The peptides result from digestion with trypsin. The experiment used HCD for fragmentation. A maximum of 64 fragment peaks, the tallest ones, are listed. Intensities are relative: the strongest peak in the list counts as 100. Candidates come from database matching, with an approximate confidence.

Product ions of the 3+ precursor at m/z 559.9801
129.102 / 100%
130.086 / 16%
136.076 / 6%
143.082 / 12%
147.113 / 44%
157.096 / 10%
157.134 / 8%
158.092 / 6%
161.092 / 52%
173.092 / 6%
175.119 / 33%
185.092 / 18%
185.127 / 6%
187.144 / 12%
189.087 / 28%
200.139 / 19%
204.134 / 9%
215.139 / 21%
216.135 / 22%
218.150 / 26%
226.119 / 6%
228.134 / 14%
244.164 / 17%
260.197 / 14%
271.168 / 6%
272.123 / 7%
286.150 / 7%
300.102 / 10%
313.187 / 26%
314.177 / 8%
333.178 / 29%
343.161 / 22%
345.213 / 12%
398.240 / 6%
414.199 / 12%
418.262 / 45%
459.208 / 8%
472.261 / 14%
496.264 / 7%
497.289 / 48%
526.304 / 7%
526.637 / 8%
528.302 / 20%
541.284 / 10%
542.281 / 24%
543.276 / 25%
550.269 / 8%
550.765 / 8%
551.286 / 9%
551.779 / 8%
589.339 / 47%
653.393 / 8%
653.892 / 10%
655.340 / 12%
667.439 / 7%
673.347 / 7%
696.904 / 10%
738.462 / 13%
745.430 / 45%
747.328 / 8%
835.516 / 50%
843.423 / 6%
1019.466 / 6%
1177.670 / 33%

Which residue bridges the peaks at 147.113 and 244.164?
The peaks are 97.051 apart, matching proline (P) with residue mass 97.053.

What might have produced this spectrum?
TSPSKPSSAPALRPGPK
Est. probability: 99%

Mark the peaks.
y1-H2O at 129.102, y1-NH3 at 130.086, y1 at 147.113, int SP-CO at 157.096, int AL-CO at 157.134, a2 at 161.092, int SP at 185.092, int AL at 185.127, b2 at 189.087, int SK at 216.135, y2 at 244.164, int SPS at 272.123, int PSK at 313.187, int PSSA at 343.161, y4 at 398.240, y8²⁺ at 418.262, y15³⁺ at 497.289, y12²⁺ at 589.339, y14²⁺ at 696.904, y7 at 738.462, y15²⁺ at 745.430, y8 at 835.516, b9 at 843.423, y12 at 1177.670